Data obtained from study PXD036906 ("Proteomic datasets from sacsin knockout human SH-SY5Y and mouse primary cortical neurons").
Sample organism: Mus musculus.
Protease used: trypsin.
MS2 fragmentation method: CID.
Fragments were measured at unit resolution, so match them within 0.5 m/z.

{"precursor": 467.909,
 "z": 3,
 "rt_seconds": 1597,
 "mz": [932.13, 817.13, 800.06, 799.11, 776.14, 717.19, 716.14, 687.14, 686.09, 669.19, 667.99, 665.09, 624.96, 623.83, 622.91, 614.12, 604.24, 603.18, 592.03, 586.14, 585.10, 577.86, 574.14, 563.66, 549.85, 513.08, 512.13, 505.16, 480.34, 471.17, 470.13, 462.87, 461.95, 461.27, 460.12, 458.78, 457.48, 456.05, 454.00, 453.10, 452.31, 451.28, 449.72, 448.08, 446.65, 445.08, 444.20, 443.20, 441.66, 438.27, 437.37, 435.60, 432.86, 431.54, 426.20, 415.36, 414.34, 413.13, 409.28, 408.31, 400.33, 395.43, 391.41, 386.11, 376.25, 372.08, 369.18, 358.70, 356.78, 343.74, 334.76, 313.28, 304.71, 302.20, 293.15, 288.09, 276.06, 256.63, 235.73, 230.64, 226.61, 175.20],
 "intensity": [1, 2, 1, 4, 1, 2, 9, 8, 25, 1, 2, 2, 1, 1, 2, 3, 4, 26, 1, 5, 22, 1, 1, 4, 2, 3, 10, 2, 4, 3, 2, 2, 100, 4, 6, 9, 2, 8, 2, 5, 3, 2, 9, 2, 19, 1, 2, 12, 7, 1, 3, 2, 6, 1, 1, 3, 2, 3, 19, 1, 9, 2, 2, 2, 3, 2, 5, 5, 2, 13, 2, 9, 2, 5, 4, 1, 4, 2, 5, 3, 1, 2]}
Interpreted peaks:
276.06,y2
293.15,y5^2
343.74,y6^2
358.70,b5^2
372.08,b2
400.33,y7^2 or b6-18^2
409.28,b6^2
413.13,y3
443.20,b3
444.20,b3 13C
453.10,y4-17
454.00,y4-17 13C
461.95,prec-18^3
470.13,y4
480.34,y8^2
563.66,b9^2
585.10,y5
586.14,y5 13C
603.18,b4
604.24,b4 13C
614.12,b10^2
686.09,y6
687.14,y6 13C
716.14,b5
717.19,b5 13C
Candidates:
* [TMT6plex]-AAAC[Carbamidomethyl]LTN[Deamidated]GHTR [high, 98%]
PTMs: a TMT 6/10/11-plex tag on the N-terminus, carbamidomethylation on C4 and deamidation on N7; Calculated mass: 1400.7033 Da; Organism: Mus musculus; Neutral mass: 1400.705 Da; Order not fixed by the main ion series: A1-A2